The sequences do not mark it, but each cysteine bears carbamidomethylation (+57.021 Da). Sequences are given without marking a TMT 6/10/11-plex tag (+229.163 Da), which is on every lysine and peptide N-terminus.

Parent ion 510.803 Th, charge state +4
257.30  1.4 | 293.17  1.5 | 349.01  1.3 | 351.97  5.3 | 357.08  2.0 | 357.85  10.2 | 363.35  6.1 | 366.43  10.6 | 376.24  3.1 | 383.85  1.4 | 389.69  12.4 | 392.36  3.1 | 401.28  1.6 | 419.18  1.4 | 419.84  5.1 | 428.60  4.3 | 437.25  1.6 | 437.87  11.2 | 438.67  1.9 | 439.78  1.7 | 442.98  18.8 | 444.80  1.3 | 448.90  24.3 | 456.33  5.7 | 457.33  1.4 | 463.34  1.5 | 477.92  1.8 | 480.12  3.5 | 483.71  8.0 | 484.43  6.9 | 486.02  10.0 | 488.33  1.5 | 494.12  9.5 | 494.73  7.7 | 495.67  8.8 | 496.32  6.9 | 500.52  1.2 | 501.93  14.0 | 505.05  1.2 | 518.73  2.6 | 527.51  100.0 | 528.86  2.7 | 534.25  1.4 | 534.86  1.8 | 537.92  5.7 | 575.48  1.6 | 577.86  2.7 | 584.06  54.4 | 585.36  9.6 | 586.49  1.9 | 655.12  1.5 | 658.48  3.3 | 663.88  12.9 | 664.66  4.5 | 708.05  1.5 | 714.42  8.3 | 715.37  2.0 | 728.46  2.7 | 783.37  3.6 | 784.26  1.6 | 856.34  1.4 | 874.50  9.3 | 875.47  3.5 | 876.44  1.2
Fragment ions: 376.24 (y1 +K); 363.35 (y4 2+ +VLH); 419.84 (y5 2+ +I); 483.71 (y6 2+ +Q); 527.51 (y7 2+ +S); 584.06 (y8 2+ +I); 389.69 (y8 3+); 663.88 (y9 2+ +C); 442.98 (y9 3+); 728.46 (y10 2+ +E); 456.33 (b2 +LI); 585.36 (b3 +E); 714.42 (b4 +E); 357.85 (b4 2+); 874.50 (b5 +C); 437.87 (b5 2+); 494.12 (b6 2+ +I); 537.92 (b7 2+ +S); 658.48 (b9 2+ +QI); 496.32 (y2-NH3); 457.33 (b2 iso1); 586.49 (b3 iso1); 715.37 (b4 iso1); 875.47 (b5 iso1)
Match: LIEECISQIVLHK, probability 99%
Modified residues: only the fixed ones
Elemental formula: C86[13C]8H160N20[15N]2O25S
Monoisotopic mass: 2039.1855 Da
Intensity explained: 67%
Species: Homo sapiens
Precursor neutral mass: 2039.183 Da
Residues the ladder does not order: L1-I2, V10-H12

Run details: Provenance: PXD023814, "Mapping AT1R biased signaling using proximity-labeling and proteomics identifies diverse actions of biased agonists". The sample was obtained from Homo sapiens. Conditions of this sample: material: cells (streptavidin-enriched proximity-labeled proteins); genotype: doxycycline-inducible AT1R-APEX overexpression; extract: biotin-streptavidin enrichment; method: TMT multiplexed labeling, Orbitrap. Digestion of the proteins employed trypsin. Method used for fragmentation: CID. Fragment tolerance: 0.5 m/z.